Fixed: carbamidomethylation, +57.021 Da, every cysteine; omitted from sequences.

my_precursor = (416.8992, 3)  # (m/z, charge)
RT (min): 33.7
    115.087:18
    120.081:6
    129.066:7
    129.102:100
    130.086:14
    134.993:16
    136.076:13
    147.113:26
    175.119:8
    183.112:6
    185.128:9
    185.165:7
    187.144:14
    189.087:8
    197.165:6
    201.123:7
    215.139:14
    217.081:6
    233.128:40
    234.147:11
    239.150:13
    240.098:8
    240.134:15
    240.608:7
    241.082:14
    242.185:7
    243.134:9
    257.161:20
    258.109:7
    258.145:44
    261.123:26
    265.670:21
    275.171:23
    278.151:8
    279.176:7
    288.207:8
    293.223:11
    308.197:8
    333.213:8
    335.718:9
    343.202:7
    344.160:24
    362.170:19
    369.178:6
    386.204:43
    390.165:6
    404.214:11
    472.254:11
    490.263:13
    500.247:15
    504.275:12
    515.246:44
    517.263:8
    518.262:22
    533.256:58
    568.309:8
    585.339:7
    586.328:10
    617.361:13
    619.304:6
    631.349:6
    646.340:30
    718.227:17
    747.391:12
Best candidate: LKPYTLEEQK - 99%
Modified residues: none | Error: -0.3 ppm | Share of listed intensity explained: 51% | Bond coverage: 7 of 9 | Organism: Homo sapiens | Neutral mass: 1247.676 Da | Order taken from the database: L1-K2, P3-Y4
Explained peaks: 147.113 (y1), 275.171 (y2), 404.214 (y3), 533.256 (y4), 646.340 (y5), 747.391 (y6), 242.185 (b2), 129.102 (y1-18), 130.086 (y1-17), 257.161 (y2-18), 258.145 (y2-17), 386.204 (y3-18), 515.246 (y4-18), 585.339 (b5-18), 586.328 (b5-17), 344.160 (internal PYT-18), 362.170 (internal PYT), 490.263 (internal KPYT), 136.076 (imm Y)

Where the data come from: Biological source: Homo sapiens. Ions fragmented via HCD.